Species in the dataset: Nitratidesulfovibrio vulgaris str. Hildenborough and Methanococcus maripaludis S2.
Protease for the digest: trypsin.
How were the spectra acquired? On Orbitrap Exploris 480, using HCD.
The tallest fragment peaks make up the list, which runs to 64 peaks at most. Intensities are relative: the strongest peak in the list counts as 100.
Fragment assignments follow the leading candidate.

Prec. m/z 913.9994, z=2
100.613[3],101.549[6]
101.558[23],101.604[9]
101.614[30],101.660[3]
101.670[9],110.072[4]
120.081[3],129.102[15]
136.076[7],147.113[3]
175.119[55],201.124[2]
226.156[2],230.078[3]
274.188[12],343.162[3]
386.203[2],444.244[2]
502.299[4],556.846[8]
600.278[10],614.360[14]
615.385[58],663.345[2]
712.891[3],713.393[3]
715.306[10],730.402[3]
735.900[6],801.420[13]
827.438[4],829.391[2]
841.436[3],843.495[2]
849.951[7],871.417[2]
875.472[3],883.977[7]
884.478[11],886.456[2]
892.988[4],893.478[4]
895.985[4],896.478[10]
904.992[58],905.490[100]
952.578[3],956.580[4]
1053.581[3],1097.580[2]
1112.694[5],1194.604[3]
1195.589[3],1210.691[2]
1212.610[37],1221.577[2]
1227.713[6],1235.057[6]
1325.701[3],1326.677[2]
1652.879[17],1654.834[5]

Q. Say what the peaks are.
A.
y_1: 175.12
b_2: 226.16
y_3-NH3: 386.20
y_4: 502.30
y_9++: 556.85
b_6: 600.28
y_10++: 614.36
y_5: 615.39
b_12++: 663.35
b_13++: 712.89
y_6-NH3: 713.39
b_7: 715.31
y_6: 730.40
y_13++: 735.90
y_14++: 801.42
y_15-NH3++: 841.44
y_7: 843.50
y_15++: 849.95
b_8: 871.42
precursor-H2O++: 904.99
precursor-NH3++: 905.49
y_8: 956.58
b_10: 1097.58
y_9: 1112.69
b_11-H2O: 1194.60
b_11-NH3: 1195.59
y_10-NH3: 1210.69
b_11: 1212.61
y_10: 1227.71
b_12: 1325.70
b_15: 1652.88

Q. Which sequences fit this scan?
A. KPMGADDRIIDIVLDR
How sure: 99%

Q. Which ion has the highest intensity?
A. The peak at m/z 905.490 is the ion precursor-NH3++, which here means the whole peptide after loss of ammonia.